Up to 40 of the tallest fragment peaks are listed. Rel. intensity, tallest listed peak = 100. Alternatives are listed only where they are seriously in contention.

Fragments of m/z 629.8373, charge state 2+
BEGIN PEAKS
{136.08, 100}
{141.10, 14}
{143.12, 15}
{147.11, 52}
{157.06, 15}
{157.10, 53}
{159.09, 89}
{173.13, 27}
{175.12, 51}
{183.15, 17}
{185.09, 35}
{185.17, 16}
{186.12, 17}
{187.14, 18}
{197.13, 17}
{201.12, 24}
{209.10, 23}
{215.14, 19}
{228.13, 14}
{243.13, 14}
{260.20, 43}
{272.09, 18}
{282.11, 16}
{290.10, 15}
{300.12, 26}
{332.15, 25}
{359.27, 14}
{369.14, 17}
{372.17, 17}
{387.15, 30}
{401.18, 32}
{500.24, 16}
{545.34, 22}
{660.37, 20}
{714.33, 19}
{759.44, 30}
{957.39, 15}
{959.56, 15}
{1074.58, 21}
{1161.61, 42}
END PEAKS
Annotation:
147.11 y1
260.20 y2
359.27 y3
545.34 y4
660.37 y5
759.44 y6
959.56 y8
1074.58 y9
1161.61 y10
185.09 b2
300.12 b3
387.15 b4
500.24 b5
714.33 b7
282.11 b3-H2O
369.14 b4-H2O
157.10 a2
173.13 int. SI-CO
201.12 int. SI
272.09 int. SDS-H2O
290.10 int. SDS
401.18 int. VDW
159.09 Imm-W
Proposed peptide: PSDSIVDWVLK
Chance of being right: 99%
Modifications: none | Formula: C58H91N13O18 | Precursor mass error: -0.4 ppm | Bond coverage: 10 of 10 | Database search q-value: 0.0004 | Protein's organism: Cupriavidus metallidurans | Peptide ends: one end was not made by the enzyme

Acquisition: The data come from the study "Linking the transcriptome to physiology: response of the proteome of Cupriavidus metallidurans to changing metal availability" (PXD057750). The sample material stems from Cupriavidus metallidurans CH34. Sample details: medium: Tris-buffered mineral salt medium with sodium gluconate. Proteins were digested with trypsin. Run on Orbitrap Exploris 480, fragmented with HCD.